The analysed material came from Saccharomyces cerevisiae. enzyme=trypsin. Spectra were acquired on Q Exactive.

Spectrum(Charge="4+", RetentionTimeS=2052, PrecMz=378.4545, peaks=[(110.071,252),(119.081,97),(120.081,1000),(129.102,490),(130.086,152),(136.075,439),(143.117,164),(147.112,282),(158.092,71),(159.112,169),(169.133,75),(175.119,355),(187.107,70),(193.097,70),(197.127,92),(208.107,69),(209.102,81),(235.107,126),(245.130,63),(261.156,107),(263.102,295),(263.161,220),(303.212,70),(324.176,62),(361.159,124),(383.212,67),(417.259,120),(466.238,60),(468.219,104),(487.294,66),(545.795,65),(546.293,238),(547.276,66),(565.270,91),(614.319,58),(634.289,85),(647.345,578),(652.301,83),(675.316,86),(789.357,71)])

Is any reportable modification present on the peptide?
No reportable modification.

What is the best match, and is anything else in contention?
VSPHASTAITENKR (0.99)

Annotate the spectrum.
110.071 (immonium H), 158.092 (y1-NH3), 159.112 (a2), 175.119 (y1), 187.107 (b2), 303.212 (y2), 324.176 (y5++), 417.259 (y3), 545.795 (y10++), 546.293 (y4), 565.270 (internal PHASTA), 614.319 (y11++), 647.345 (y5)